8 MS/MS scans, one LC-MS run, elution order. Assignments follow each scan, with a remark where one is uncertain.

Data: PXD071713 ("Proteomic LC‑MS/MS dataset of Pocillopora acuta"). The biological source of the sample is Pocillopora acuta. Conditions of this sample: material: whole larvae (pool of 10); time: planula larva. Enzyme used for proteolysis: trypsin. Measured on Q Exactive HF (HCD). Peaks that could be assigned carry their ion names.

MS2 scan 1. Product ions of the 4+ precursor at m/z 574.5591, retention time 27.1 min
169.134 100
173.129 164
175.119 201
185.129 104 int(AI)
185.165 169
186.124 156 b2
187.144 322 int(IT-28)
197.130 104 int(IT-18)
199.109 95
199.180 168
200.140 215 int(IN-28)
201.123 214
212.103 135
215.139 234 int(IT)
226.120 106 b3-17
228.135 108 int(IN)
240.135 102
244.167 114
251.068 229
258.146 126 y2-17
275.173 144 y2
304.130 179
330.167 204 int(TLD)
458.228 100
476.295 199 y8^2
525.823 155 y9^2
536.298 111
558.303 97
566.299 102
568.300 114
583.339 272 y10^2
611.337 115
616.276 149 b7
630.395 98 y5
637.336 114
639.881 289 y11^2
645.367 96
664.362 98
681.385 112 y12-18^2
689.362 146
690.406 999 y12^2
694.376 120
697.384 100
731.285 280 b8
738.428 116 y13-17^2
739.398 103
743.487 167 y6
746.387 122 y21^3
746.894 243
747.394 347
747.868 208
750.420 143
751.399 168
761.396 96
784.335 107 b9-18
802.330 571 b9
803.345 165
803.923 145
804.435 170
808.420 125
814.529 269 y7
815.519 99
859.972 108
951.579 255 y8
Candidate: GKGSGNDDAITLDVHAINKLQK with an M+1 precursor, probability 0.99
Calculated monoisotopic mass: 2293.2026 Da | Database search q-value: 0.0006

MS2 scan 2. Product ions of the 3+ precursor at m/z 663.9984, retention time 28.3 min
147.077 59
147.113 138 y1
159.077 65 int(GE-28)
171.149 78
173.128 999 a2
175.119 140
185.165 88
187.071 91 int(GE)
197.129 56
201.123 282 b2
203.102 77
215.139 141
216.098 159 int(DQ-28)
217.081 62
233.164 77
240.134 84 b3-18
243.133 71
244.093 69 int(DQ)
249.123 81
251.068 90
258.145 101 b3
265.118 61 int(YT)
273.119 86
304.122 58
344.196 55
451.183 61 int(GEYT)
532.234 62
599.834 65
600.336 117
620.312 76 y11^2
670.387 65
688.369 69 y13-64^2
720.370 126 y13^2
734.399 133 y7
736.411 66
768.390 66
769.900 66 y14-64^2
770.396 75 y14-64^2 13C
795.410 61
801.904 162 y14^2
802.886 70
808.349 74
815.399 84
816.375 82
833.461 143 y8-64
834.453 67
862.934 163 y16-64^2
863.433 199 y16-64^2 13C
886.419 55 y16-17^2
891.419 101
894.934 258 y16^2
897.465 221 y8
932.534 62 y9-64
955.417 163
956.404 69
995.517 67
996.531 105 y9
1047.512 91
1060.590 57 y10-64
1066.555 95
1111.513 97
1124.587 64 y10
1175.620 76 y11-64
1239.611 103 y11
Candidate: SLGEYTVDQVYGGM[+15.9949]RGIK with an M+1 precursor, probability 0.99
Calculated monoisotopic mass: 1987.9673 Da | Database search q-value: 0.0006

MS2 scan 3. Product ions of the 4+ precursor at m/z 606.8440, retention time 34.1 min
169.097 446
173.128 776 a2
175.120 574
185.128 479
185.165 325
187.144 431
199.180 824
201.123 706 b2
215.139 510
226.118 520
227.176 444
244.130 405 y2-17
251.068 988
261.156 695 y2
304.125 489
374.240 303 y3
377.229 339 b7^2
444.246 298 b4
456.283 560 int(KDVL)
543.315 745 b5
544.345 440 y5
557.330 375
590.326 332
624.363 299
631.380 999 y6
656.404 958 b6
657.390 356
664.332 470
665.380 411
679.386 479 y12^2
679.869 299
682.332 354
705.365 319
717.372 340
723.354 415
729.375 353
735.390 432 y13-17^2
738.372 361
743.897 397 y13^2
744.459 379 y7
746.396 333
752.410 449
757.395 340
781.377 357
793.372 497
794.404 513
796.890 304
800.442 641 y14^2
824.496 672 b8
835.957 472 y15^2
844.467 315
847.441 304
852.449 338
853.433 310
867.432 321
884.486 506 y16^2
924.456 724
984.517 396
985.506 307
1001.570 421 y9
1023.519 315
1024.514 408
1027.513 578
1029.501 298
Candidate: TVKDVLPALENNKEQISGLINK with an M+1 precursor, probability 0.99
Calculated monoisotopic mass: 2422.3431 Da | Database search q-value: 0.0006

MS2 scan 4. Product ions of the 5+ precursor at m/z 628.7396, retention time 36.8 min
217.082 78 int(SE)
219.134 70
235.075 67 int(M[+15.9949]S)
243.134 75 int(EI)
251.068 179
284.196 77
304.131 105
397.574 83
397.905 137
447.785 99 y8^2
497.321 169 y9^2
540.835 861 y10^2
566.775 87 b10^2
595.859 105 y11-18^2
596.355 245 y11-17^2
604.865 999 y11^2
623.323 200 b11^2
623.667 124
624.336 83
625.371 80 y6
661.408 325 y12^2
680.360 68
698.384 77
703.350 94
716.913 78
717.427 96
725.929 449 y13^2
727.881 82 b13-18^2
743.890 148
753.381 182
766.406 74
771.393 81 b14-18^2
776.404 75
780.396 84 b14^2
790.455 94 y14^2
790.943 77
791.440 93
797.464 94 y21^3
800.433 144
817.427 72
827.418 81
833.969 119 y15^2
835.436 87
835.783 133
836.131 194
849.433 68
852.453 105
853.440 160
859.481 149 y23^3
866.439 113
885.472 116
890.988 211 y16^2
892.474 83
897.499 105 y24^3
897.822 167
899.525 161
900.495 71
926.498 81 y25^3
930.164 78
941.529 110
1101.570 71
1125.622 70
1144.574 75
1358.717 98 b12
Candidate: TIM[+15.9949]SNADLNRLINSEEIQSVIRPAGPKR with an M+1 precursor, probability 0.99
Calculated monoisotopic mass: 3137.6615 Da | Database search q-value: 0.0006

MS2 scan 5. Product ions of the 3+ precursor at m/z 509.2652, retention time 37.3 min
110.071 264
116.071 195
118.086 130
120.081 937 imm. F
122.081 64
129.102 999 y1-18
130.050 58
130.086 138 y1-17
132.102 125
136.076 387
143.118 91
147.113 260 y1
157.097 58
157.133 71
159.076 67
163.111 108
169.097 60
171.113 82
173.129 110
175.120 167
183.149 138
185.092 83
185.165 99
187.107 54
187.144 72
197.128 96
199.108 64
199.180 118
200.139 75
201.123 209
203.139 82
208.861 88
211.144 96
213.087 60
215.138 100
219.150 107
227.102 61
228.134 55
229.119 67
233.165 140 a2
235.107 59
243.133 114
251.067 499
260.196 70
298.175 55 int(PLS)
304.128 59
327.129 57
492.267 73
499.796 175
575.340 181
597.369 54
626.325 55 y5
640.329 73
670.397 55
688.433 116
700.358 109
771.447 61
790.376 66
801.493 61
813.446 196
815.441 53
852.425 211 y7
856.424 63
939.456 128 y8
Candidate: IFDPLSPECFTKK with an M+1 precursor, probability 0.75

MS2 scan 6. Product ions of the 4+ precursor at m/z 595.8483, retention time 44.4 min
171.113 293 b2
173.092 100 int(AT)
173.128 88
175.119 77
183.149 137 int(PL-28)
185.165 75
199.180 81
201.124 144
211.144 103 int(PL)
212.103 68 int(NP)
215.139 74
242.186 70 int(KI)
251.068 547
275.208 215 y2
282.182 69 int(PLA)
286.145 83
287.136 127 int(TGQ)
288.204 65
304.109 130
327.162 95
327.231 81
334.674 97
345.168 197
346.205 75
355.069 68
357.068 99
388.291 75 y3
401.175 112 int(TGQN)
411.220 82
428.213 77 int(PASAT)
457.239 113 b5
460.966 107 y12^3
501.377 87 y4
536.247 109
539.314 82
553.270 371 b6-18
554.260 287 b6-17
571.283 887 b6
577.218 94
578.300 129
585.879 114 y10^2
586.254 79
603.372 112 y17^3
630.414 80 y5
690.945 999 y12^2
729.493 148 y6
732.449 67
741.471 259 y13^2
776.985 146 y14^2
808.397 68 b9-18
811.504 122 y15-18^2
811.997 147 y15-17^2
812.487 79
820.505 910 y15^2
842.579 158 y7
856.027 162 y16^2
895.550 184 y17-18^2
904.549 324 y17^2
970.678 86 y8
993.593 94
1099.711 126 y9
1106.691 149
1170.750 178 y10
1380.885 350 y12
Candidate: VATGQNPASATPLAEKIVELLKK with an M+2 precursor, probability 0.99
Calculated monoisotopic mass: 2377.3581 Da | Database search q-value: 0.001

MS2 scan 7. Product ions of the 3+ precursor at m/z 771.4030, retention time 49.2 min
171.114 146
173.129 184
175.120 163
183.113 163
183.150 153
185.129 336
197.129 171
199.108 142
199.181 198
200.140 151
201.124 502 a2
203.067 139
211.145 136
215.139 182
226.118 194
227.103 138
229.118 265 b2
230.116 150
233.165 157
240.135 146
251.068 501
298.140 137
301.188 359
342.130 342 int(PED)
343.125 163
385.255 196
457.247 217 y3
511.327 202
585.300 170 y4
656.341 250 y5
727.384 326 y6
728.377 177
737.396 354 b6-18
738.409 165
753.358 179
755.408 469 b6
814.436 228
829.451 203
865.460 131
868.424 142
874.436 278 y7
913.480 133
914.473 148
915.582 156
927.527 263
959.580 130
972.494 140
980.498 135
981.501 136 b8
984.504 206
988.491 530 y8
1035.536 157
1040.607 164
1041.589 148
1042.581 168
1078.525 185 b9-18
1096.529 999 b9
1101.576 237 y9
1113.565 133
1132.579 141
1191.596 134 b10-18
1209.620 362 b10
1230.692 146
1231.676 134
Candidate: EVLREQPEDIINFAAQYFK with an M+2 precursor, probability 0.99
Calculated monoisotopic mass: 2309.1692 Da | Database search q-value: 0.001

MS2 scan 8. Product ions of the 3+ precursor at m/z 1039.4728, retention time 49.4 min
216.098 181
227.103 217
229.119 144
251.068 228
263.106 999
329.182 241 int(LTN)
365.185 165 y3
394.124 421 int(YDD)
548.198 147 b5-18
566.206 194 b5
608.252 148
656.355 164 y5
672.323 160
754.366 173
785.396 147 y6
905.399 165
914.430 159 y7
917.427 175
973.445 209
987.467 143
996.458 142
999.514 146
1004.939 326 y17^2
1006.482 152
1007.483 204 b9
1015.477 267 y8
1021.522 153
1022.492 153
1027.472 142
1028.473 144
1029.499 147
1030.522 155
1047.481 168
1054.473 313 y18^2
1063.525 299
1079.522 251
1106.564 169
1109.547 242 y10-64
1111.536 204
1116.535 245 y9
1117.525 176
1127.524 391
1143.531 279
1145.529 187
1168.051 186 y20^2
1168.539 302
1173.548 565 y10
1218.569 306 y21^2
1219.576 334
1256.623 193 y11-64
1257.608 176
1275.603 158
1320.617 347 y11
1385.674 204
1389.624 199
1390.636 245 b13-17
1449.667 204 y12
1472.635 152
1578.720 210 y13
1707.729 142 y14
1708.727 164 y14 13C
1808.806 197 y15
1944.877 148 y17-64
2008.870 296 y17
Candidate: TAYDDLTNLVAETEEEFGTTEEYKM[+15.9949]AK with an M+2 precursor, probability 0.95
Calculated monoisotopic mass: 3113.3911 Da | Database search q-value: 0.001